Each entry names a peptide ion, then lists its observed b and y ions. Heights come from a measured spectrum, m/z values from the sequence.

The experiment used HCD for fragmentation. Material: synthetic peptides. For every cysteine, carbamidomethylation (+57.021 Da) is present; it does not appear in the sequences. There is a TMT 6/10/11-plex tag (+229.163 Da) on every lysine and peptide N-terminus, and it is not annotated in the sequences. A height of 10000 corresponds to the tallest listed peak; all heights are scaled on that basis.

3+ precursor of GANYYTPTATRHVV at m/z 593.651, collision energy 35
- 217.155 : 300 y2
- 287.192 : 200 b1
- 354.214 : 300 y3
- 358.229 : 500 b2
- 392.227 : 300 y7^2
- 440.754 : 2000 y8^2
- 472.272 : 6001 b3
- 491.277 : 200 y9^2
- 510.315 : 100 y4
- 611.362 : 700 y5
- 635.335 : 10000 b4
- 682.399 : 1400 y6
- 713.370 : 500 b11^2
- 781.899 : 300 b12^2
- 783.447 : 2000 y7
- 798.398 : 3101 b5
- 880.500 : 7402 y8
- 899.446 : 1200 b6
- 981.548 : 1000 y9
- 1144.611 : 100 y10

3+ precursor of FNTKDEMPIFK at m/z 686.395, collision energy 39
- 367.244 : 300 y4^2
- 376.276 : 3899 y1
- 377.239 : 1600 b1
- 475.297 : 800 b4^2
- 491.282 : 800 b2
- 523.344 : 5098 y2
- 532.811 : 10000 b5^2
- 592.329 : 500 b3
- 597.332 : 8398 b6^2
- 636.428 : 1300 y3
- 662.852 : 5200 b7^2
- 711.379 : 1700 b8^2
- 733.481 : 6802 y4
- 767.921 : 1600 b9^2
- 783.952 : 500 y9^2
- 840.973 : 800 y10^2
- 841.455 : 1000 b10^2
- 864.521 : 1300 y5
- 993.564 : 1100 y6
- 1064.614 : 400 b5
- 1108.591 : 400 y7
- 1193.657 : 300 b6
- 1324.697 : 300 b7

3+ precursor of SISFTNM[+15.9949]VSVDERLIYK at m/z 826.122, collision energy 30
- 376.276 : 909 y1
- 461.308 : 1818 y5^2
- 525.829 : 10000 y6^2
- 539.339 : 909 y2
- 799.445 : 1818 y11^2
- 1426.708 : 1818 b11

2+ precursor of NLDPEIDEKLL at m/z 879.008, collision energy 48
- 344.213 : 10000 b1
- 457.297 : 2300 b2
- 572.324 : 7700 b3
- 602.444 : 900 y3
- 669.377 : 300 b4
- 731.486 : 700 y4
- 798.419 : 800 b5
- 846.513 : 300 y5
- 911.504 : 100 b6
- 1026.531 : 300 b7
- 1185.693 : 200 y8

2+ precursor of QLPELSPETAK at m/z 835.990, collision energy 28
- 358.229 : 7598 b1
- 376.276 : 1700 y1
- 447.313 : 800 y2
- 471.313 : 10000 b2
- 548.361 : 1200 y3
- 568.366 : 100 b3
- 600.837 : 200 y9^2
- 657.379 : 500 y10^2
- 677.403 : 100 y4
- 697.408 : 1100 b4
- 774.456 : 2900 y5
- 810.492 : 1100 b5
- 861.488 : 1500 y6
- 897.524 : 1200 b6
- 974.572 : 600 y7
- 1103.615 : 100 y8
- 1123.620 : 200 b8
- 1200.667 : 3000 y9
- 1295.704 : 100 b10
- 1313.751 : 600 y10

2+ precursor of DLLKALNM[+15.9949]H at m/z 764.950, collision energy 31
- 156.077 : 10000 y1
- 345.197 : 3201 b1
- 417.155 : 500 y3
- 458.281 : 1500 b2
- 556.876 : 1000 b6^2
- 571.365 : 700 b3
- 592.855 : 800 y8^2
- 613.897 : 3401 b7^2
- 687.415 : 4199 b8^2
- 999.660 : 900 b5
- 1071.618 : 1000 y7
- 1184.702 : 900 y8

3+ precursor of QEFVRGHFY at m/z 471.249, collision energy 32
- 120.081 : 6001 immonium F
- 182.081 : 900 y1
- 329.150 : 800 y2
- 358.229 : 300 b1
- 445.258 : 600 b5^2
- 473.769 : 1100 b6^2
- 487.271 : 800 b2
- 542.298 : 10000 b7^2
- 615.833 : 800 b8^2
- 634.340 : 500 b3
- 679.331 : 100 y5
- 733.408 : 300 b4
- 778.399 : 100 y6
- 925.468 : 200 y7
- 946.531 : 500 b6
- 1054.510 : 100 y8

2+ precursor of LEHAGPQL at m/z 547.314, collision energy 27
- 260.160 : 200 y2
- 340.700 : 200 b4^2
- 343.254 : 100 b1
- 357.213 : 3000 y3
- 369.211 : 1700 b5^2
- 414.235 : 1400 y4
- 417.737 : 700 b6^2
- 472.297 : 700 b2
- 481.766 : 10000 b7^2
- 485.272 : 900 y5
- 609.356 : 2700 b3
- 622.331 : 200 y6
- 680.393 : 2500 b4
- 737.414 : 3101 b5

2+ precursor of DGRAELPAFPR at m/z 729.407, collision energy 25
- 175.119 : 400 y1
- 272.172 : 400 y2
- 345.197 : 500 b1
- 520.290 : 100 b8^2
- 557.312 : 10000 y10^2
- 558.320 : 1700 b3
- 593.825 : 500 b9^2
- 642.351 : 300 b10^2
- 700.414 : 1200 y6
- 758.399 : 1000 b5
- 829.457 : 100 y7
- 871.484 : 200 b6
- 900.494 : 500 y8
- 1113.616 : 400 y10
- 1186.642 : 500 b9
- 1283.695 : 200 b10